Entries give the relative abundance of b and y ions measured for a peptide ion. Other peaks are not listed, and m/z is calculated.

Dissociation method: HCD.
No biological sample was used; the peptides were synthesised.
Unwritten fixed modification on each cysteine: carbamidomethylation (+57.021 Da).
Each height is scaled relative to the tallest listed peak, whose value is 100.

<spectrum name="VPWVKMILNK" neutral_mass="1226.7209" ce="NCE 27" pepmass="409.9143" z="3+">
<mass_to_charge>147.113 187.624 197.128 244.166 261.156 309.686 373.733 374.240 383.208 423.267 482.276 487.324 516.307 564.834 610.371 618.364 746.459 845.528 1031.607</mass_to_charge>
<height>10 1 9 2 14 2 2 16 12 6 2 12 33 100 1 13 18 21 5</height>
<assignment>"y_1" "y_3++" "b_2" "y_4++" "y_2" "y_5++" "y_6++" "y_3" "b_3" "y_7++" "b_4" "y_4" "y_8++" "y_9++" "b_5" "y_5" "y_6" "y_7" "y_8"</assignment>
</spectrum>

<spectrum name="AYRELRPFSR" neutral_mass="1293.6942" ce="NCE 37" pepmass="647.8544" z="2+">
<mass_to_charge>175.119 235.108 262.151 388.232 391.209 395.222 506.272 517.283 520.251 560.799 612.336 633.336 789.437 1120.590</mass_to_charge>
<height>100 26 13 12 22 24 62 15 33 23 11 18 10 10</height>
<assignment>"y_1" "b_2" "y_2" "y_6++" "b_3" "b_6++" "y_4" "b_8++" "b_4" "b_9++" "y_9++" "b_5" "b_6" "b_9"</assignment>
</spectrum>

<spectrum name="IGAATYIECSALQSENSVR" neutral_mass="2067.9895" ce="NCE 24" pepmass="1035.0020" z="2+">
<mass_to_charge>171.113 175.119 242.150 274.187 313.187 361.219 414.235 475.262 577.298 604.305 690.382 691.337 819.396 878.912 932.480 978.460 979.455 1003.517 1066.487 1090.549 1137.525 1250.579 1378.667 1379.622 1492.706 1655.769 1756.817</mass_to_charge>
<height>3 19 18 6 13 13 11 20 44 10 21 59 67 3 38 4 10 28 5 35 10 63 11 100 51 24 8</height>
<assignment>"b_2" "y_1" "b_3" "y_2" "b_4" "y_3" "b_5" "y_4" "b_6" "y_5" "b_7" "y_6" "y_7" "y_15++" "y_8" "y_18++" "b_9" "y_9" "b_10" "y_10" "b_11" "y_11" "b_13" "y_12" "y_13" "y_14" "y_15"</assignment>
</spectrum>

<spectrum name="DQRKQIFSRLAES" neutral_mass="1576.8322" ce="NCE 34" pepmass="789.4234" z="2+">
<mass_to_charge>106.050 244.093 400.194 528.289 575.315 580.320 589.830 636.862 656.347 662.347 667.881 672.381 731.910 736.902 769.432 809.415 916.500 922.499 1003.532 1050.558 1178.653</mass_to_charge>
<height>1 2 3 1 1 3 1 1 1 3 2 1 100 9 1 3 1 3 1 3 4</height>
<assignment>"y_1" "b_2" "b_3" "b_4" "y_5" "b_9++" "y_10++" "b_10++" "b_5" "y_6" "y_11++" "b_11++" "y_12++" "b_12++" "b_6" "y_7" "b_7" "y_8" "b_8" "y_9" "y_10"</assignment>
</spectrum>

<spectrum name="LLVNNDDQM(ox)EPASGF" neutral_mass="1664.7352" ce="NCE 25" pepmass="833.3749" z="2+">
<mass_to_charge>166.086 223.108 227.175 310.140 326.244 381.177 440.287 478.230 554.330 607.272 669.357 754.308 784.384 912.442 997.393 1059.478 1188.520 1340.506 1356.610 1443.642</mass_to_charge>
<height>26 20 25 25 10 2 4 100 4 9 6 4 8 7 1 12 54 3 12 2</height>
<assignment>"y_1" "y_2" "b_2" "y_3" "b_3" "y_4" "b_4" "y_5" "b_5" "y_6" "b_6" "y_7" "b_7" "b_8" "y_9" "b_9" "b_10" "y_12" "b_12" "b_13"</assignment>
</spectrum>

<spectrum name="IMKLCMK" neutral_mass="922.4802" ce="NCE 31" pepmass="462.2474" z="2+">
<mass_to_charge>147.113 245.132 278.153 323.674 340.185 373.227 405.705 438.184 486.311 551.268 646.341 679.363 777.382 810.403</mass_to_charge>
<height>9 9 9 1 14 3 31 34 3 56 1 100 1 68</height>
<assignment>"y_1" "b_2" "y_2" "b_5++" "y_5++" "b_3" "y_6++" "y_3" "b_4" "y_4" "b_5" "y_5" "b_6" "y_6"</assignment>
</spectrum>

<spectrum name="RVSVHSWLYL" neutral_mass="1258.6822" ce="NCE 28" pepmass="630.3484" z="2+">
<mass_to_charge>132.102 290.172 295.165 333.688 426.727 442.277 483.269 564.801 579.336 666.368 852.448 965.532</mass_to_charge>
<height>4 5 27 19 83 5 100 33 23 23 19 38</height>
<assignment>"y_1" "b_5++" "y_2" "b_6++" "b_7++" "b_4" "b_8++" "b_9++" "b_5" "b_6" "b_7" "b_8"</assignment>
</spectrum>

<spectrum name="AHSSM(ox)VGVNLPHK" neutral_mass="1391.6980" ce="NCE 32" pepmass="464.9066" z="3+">
<mass_to_charge>147.113 209.103 247.658 265.605 284.172 296.135 304.679 315.139 343.650 354.214 381.224 382.724 383.167 393.184 432.259 450.206 494.309 505.776 506.748 530.203 549.292 592.808 608.352 629.271 686.293 707.420 764.441 785.361 863.510 899.404 1012.488</mass_to_charge>
<height>8 31 1 18 20 6 4 9 12 3 100 4 16 2 1 1 13 2 1 71 1 1 54 10 32 21 43 5 7 5 1</height>
<assignment>"y_1" "b_2" "y_4++" "b_5++" "y_2" "b_3" "y_5++" "b_6++" "b_7++" "y_6++" "y_3" "y_7++" "b_4" "b_8++" "y_8++" "b_9++" "y_4" "y_9++" "b_10++" "b_5" "y_10++" "y_11++" "y_5" "b_6" "b_7" "y_6" "y_7" "b_8" "y_8" "b_9" "b_10"</assignment>
</spectrum>

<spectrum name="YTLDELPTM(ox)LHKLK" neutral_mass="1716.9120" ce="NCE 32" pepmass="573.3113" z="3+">
<mass_to_charge>147.113 260.197 265.118 378.202 388.292 393.239 443.763 492.289 525.351 548.831 613.352 622.272 638.435 670.866 727.408 735.356 777.932 785.470 886.518 983.571 1096.655 1225.697 1340.724</mass_to_charge>
<height>14 15 57 1 13 1 4 88 14 34 21 2 9 49 59 1 24 6 10 100 6 3 4</height>
<assignment>"y_1" "y_2" "b_2" "b_3" "y_3" "y_6++" "y_7++" "y_8++" "y_4" "y_9++" "y_10++" "b_5" "y_5" "y_11++" "y_12++" "b_6" "y_13++" "y_6" "y_7" "y_8" "y_9" "y_10" "y_11"</assignment>
</spectrum>

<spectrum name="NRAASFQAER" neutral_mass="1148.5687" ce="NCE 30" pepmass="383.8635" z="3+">
<mass_to_charge>171.598 175.119 188.103 207.116 250.632 252.132 271.151 304.162 324.167 325.666 342.188 375.199 413.226 500.258 503.257 518.270 647.326 650.326 737.358 775.385</mass_to_charge>
<height>1 43 2 12 2 2 12 17 1 1 13 97 31 100 64 3 27 7 3 3</height>
<assignment>"b_3++" "y_1" "y_3++" "b_4++" "b_5++" "y_4++" "b_2" "y_2" "b_6++" "y_5++" "b_3" "y_3" "b_4" "b_5" "y_4" "y_9++" "b_6" "y_5" "y_6" "b_7"</assignment>
</spectrum>

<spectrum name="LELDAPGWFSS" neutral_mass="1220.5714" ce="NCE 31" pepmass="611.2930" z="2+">
<mass_to_charge>106.050 193.082 243.134 340.150 356.218 471.245 542.282 680.304 696.356 882.436 1029.504</mass_to_charge>
<height>23 100 98 26 8 20 30 83 25 47 14</height>
<assignment>"y_1" "y_2" "b_2" "y_3" "b_3" "b_4" "b_5" "y_6" "b_7" "b_8" "b_9"</assignment>
</spectrum>

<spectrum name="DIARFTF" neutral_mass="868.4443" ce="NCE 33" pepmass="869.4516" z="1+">
<mass_to_charge>166.086 229.118 267.134 300.155 414.202 456.257 570.303 603.325 641.341 704.373 754.425</mass_to_charge>
<height>8 47 10 18 4 46 7 7 11 12 100</height>
<assignment>"y_1" "b_2" "y_2" "b_3" "y_3" "b_4" "y_4" "b_5" "y_5" "b_6" "y_6"</assignment>
</spectrum>

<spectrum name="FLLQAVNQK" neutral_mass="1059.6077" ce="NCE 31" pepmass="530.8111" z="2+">
<mass_to_charge>147.113 261.160 275.171 344.193 374.244 389.214 400.735 457.277 488.283 502.302 559.320 573.340 687.378 800.462 913.547</mass_to_charge>
<height>3 80 6 3 6 31 8 1 20 2 64 2 51 100 12</height>
<assignment>"y_1" "b_2" "y_2" "y_6++" "b_3" "y_3" "y_7++" "y_8++" "y_4" "b_4" "y_5" "b_5" "y_6" "y_7" "y_8"</assignment>
</spectrum>